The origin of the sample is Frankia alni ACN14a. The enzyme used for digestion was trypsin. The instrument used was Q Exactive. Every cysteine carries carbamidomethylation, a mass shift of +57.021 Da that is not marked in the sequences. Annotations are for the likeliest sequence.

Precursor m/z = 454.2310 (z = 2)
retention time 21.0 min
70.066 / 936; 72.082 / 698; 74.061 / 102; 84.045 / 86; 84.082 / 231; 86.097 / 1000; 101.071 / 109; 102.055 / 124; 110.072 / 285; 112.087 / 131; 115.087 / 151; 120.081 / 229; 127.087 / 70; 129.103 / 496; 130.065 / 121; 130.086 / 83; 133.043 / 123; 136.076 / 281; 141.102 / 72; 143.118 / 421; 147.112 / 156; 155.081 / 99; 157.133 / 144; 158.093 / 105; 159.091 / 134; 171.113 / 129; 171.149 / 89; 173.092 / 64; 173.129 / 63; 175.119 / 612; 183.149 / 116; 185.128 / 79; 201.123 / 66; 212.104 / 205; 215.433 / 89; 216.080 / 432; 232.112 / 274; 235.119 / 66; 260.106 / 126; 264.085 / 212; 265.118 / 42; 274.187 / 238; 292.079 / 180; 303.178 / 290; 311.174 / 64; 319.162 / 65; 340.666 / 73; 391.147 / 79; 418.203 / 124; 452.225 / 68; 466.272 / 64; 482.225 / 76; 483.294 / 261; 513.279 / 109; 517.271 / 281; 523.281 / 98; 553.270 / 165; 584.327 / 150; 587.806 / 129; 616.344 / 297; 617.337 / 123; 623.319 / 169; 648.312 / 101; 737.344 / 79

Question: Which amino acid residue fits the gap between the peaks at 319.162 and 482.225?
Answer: Taking the difference yields 163.063, in agreement with tyrosine (Y), residue mass 163.063.

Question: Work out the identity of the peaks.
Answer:
Imm-L/I	86.097
Imm-P	70.066
y1-H2O	129.103
a2	143.118
Imm-Y	136.076
Imm-K-NH3	84.082
y1	147.112
b2	171.113
Imm-T	74.061
y1-NH3	130.086
y7	737.344
y4	482.225
y6 2+	340.666
y3	319.162

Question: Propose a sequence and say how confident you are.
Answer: GIGPTYGDK 0.99
Likely interfering peptide: CMVVDGAR/2 at m/z 454.21, with y1 175.119, b2 292.079, y3 303.178, b3 391.147, y4 418.203, y5 517.271, y6 616.344